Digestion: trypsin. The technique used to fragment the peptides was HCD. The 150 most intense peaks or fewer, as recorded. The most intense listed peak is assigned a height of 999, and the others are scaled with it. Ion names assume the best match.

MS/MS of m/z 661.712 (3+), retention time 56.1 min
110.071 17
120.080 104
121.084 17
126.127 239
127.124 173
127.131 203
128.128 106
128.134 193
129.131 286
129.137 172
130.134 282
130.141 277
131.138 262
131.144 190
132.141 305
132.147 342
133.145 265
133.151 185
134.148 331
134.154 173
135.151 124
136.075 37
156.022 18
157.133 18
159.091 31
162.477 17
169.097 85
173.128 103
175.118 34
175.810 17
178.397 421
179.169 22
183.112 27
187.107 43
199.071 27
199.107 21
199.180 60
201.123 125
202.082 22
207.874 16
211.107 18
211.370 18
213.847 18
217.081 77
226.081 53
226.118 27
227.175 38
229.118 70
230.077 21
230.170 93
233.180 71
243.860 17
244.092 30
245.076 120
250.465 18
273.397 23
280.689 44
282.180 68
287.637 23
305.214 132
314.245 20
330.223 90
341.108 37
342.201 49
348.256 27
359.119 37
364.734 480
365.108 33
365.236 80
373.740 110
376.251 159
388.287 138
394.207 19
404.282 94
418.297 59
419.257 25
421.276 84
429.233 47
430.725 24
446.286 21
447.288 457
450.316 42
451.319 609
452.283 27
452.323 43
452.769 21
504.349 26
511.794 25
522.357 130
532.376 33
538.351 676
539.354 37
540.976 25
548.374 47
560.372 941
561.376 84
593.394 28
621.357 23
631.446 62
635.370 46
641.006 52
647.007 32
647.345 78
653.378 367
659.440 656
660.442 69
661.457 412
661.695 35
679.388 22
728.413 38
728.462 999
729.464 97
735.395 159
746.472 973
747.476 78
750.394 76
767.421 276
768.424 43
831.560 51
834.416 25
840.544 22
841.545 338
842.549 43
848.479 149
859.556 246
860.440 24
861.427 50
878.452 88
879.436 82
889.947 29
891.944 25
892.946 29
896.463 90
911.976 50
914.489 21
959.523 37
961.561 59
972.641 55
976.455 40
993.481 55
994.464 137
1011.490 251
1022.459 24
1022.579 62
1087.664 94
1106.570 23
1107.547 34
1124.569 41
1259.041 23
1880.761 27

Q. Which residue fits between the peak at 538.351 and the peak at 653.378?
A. Delta = 115.027; match: aspartate (D) (residue mass 115.027).

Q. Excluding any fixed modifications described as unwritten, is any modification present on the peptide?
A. Yes. Mods: a TMTpro tag on the N-terminus and a TMTpro tag on K13.

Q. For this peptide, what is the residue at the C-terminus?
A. It is lysine (K).

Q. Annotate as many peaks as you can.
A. y1 +K[+304.2071] 451.319; y2 +S 538.351; y3 +D 653.378; y4 +N 767.421; y5 +E 896.463; y6 +D 1011.490; y7 +L 1124.569; b1 +[+304.2071]-A 376.251; b2 +A 447.288; b3 +L 560.372; b4 +V 659.440; b5 +S 746.472; b6 +L 859.556; b7 +L 972.641; b8 +D 1087.664; y3-18 635.370; y4-17 750.394; y5-18 878.452; y5-17 879.436; y6-18 993.481; y6-17 994.464; y7-18 1106.570; y7-17 1107.547; b5-18 728.462; b6-18 841.545; a1 348.256; a3 532.376; a4 631.446; a6 831.560; int(VS-18) 169.097; int(SL-28) 173.128; int(SL-18) 183.112; int(VS) 187.107; int(LL-28) 199.180; int(SL) 201.123; int(ND-28) 202.082; int(DE-28) 217.081; int(EN-18) 226.081; int(LL) 227.175; int(LD) 229.118; int(ND) 230.077; int(EN) 244.092; int(DE) 245.076; int(DEN-18) 341.108; int(LLD) 342.201; int(DEN) 359.119; int(SLLD) 429.233; cleaved tag 305.214; reporter 126.127; reporter 127.124; reporter 127.131; reporter 128.128; reporter 128.134; reporter 129.131; reporter 129.137; reporter 130.134; reporter 130.141; reporter 131.138; reporter 131.144; reporter 132.141; reporter 132.147; reporter 133.145; reporter 133.151; reporter 134.148; reporter 134.154; reporter 135.151; y1 iso1 452.323; y2 iso1 539.354; b3 iso1 561.376; b4 iso1 660.442; b5-18 iso1 729.464; b5 iso1 747.476; y4 iso1 768.424; b6-18 iso1 842.549

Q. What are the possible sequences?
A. [+304.2071]-AALVSLLDENDSK[+304.2071]
Confidence in the match: 99%

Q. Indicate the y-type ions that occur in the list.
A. y1, y2, y3, y4, y5, y6 and y7.

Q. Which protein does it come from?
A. Nucleoporin NUP60 (NUP60, P39705), residues 274 to 286.